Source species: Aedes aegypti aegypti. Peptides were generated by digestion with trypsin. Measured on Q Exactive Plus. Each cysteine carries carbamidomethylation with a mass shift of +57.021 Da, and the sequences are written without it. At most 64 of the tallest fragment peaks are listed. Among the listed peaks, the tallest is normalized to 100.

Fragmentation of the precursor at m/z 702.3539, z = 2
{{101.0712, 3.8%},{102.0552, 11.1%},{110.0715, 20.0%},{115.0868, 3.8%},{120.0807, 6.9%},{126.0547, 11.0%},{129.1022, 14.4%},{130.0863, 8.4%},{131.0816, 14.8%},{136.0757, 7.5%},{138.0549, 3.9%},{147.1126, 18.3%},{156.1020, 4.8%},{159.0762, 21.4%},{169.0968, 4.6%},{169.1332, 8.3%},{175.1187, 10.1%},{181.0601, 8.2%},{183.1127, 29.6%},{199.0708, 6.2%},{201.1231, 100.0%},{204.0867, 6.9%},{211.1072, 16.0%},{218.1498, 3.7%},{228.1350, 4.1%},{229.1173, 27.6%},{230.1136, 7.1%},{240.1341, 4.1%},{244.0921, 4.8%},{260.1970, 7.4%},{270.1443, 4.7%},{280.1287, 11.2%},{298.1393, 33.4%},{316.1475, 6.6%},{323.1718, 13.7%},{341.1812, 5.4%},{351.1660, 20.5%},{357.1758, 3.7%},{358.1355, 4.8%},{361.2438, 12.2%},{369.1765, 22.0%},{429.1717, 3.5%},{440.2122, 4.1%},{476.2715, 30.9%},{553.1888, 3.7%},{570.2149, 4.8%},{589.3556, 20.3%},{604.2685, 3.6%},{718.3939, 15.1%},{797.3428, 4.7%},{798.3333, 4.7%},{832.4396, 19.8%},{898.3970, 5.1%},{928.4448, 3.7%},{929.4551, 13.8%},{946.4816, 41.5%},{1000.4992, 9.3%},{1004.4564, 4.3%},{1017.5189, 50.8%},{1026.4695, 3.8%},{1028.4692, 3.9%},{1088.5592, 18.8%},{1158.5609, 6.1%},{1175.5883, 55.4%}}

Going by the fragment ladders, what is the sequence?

A precursor at m/z 702.3539 with charge 2+ means a neutral mass of 1402.693 Da.

Reading from the C-terminal end, the y series starts at water plus a proton (19.018):
y1 147.1126: +128.0948 = K
y2 260.1970: +113.0844 = L/I
y3 361.2438: +101.0468 = T
y4 476.2715: +115.0277 = D
y5 589.3556: +113.0841 = L/I
y6 718.3939: +129.0383 = E
y7 832.4396: +114.0457 = N
y8 946.4816: +114.0420 = N
y9 1017.5189: +71.0373 = A
y10 1088.5592: +71.0403 = A
y11 1175.5883: +87.0291 = S
Whole peptide (MH+) minus the last y ion: 228.11 = a gap that fits D + L/I, or E + V, or M + P (order open)

For the b series, read from the N-terminus and start from a proton (1.007):
b2 229.1173: +228.1100 = a gap that fits D + L/I, or E + V, or M + P (order open)
b3 316.1475: +87.0302 = S
b ion 928.4448: +612.2973 = a gap (residues unknown)

Reading, N- to C-terminus: [gap 228.1100]SAANNELDTLK (unresolved stretches are given as masses). L = Leu or Ile.

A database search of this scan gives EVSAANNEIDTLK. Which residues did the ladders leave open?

The gap of 228.1100 is EV, calculated 228.111.
The whole peptide comes to 1402.694 Da, against 1402.693 measured.

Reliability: 99%
Labelled peaks: {"201.1231": "a2", "1175.5883": "y11", "1017.5189": "y9", "946.4816": "y8", "298.1393": "b3-H2O", "476.2715": "y4", "229.1173": "b2", "369.1765": "b4-H2O", "159.0762": "internal SA", "589.3556": "y5", "832.4396": "y7", "1088.5592": "y10", "147.1126": "y1", "211.1072": "b2-H2O", "718.3939": "y6", "131.0816": "internal SA-CO", "129.1022": "y1-H2O", "929.4551": "y8-NH3", "361.2438": "y3", "102.0552": "a1", "1000.4992": "y9-NH3", "130.0863": "y1-NH3", "260.1970": "y2", "230.1136": "internal SAA", "316.1475": "b3", "1158.5609": "y11-NH3", "244.0921": "internal NE", "358.1355": "internal NNE", "798.3333": "b8-NH3", "797.3428": "b8-H2O", "440.2122": "b5-H2O", "928.4448": "b9", "357.1758": "internal NEI", "429.1717": "internal ANNE"}